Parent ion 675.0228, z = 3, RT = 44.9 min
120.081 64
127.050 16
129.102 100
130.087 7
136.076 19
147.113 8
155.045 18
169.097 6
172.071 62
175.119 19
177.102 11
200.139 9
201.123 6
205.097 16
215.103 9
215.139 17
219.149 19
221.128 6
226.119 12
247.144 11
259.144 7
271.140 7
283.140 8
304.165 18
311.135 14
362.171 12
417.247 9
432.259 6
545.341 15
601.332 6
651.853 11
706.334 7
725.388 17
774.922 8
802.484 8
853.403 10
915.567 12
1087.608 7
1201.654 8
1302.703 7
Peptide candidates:
* GNVGFVFTNGDLKEIREK, 99%
Modifications: none
Molecular formula: C90H143N25O28
Precursor error: -3.4 ppm
Share of listed intensity explained: 73%
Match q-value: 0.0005
Precursor neutral mass: 2022.047 Da
Marked peaks: imm F (120.081); y1-18 (129.102); y1-17 (130.087); y1 (147.113); b2-17 (155.045); b2 (172.071); internal GF-28 (177.102); internal GF (205.097); internal FV-28 (219.149); internal FV (247.144); b3 (271.140); internal VGF (304.165); b4-17 (311.135); y3 (432.259); y4 (545.341); y10(2+) (601.332); y11(2+) (651.853); y12(2+) (725.388); y13(2+) (774.922); y6 (802.484); y7 (915.567); y9 (1087.608); y10 (1201.654); y11 (1302.703)

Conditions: Enzyme used for proteolysis: trypsin. Mass spectrometer Q Exactive, fragmentation HCD.